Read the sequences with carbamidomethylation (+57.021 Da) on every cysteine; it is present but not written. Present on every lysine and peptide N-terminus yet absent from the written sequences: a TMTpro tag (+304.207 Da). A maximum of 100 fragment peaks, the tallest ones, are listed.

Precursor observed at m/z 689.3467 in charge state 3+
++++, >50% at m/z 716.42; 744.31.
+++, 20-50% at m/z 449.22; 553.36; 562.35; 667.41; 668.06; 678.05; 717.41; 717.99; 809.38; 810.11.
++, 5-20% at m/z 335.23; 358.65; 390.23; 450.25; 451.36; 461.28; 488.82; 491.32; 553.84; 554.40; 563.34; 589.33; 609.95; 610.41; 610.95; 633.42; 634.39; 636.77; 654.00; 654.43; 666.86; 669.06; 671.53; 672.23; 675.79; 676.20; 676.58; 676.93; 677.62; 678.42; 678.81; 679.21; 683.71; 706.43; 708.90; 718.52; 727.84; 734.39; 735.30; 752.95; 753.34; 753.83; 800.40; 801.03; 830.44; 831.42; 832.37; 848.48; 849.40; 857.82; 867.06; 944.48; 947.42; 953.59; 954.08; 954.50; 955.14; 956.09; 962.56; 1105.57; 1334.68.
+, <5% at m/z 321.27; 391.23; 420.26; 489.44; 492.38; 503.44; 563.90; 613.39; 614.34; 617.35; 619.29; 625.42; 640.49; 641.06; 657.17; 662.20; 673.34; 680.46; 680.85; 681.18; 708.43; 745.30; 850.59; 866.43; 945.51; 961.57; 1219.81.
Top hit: DAPQPYELNTAINCR, probability 99%
Modifications: only the fixed ones; Formula: C82[13C]7H141N23[15N]2O29S; Calculated monoisotopic mass: 2065.0223 Da; Mass error: -2.0 ppm; Explained intensity: 40%; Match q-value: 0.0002; From protein: 7SK snRNA methylphosphate capping enzyme (MEPCE, Q7L2J0); Species: Homo sapiens; Precursor neutral mass: 2065.018 Da
Peak annotations: 335.23 -> y2+, 449.22 -> y3+, 562.35 -> y4+, 633.42 -> y5+, 734.39 -> y6+, 848.48 -> y7+, 961.57 -> y8+, 675.79 -> y11++, 420.26 -> b1+, 491.32 -> b2+, 716.42 -> b4+, 1105.57 -> b7+, 553.36 -> b7++, 609.95 -> b8++, 753.34 -> b11++, 809.38 -> b12++, 830.44 -> y7-H2O+, 744.31 -> b11-H2O++, 666.86 -> b9++ or y11-H2O++, 450.25 -> y3+ isotope, 563.34 -> y4+ isotope, 634.39 -> y5+ isotope, 849.40 -> y7+ isotope

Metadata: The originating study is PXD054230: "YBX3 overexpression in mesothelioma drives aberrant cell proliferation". Species of origin: Homo sapiens. Experimental condition: material: cultured cells; extract: OOPS interface (RNA-bound proteins); mixed conditions: mesothelioma patient-derived cell lines 7T, 8T, 13T and healthy primary control cells. Cleavage enzyme: trypsin. Instrument = Orbitrap Fusion Lumos; fragmentation = CID. Fragment tolerance: 0.5 m/z.